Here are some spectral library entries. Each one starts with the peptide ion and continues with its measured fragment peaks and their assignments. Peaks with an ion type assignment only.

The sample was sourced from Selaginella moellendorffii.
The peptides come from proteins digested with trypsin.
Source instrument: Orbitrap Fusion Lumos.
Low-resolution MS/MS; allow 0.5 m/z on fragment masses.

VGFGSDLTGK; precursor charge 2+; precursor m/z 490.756
403.99 20% <y8-H2O 2+>
412.93 95% <y8 2+>
441.51 9% <y9 2+>
482.09 100% <precursor-H2O 2+>
533.46 13% <y5>
563.27 8% <b6>
620.47 20% <y6>
677.52 68% <y7>
678.53 23% <y7 isotope>
824.63 62% <y8>
825.60 20% <y8 isotope>
881.64 49% <y9>
882.63 22% <y9 isotope>
Match confidence: confident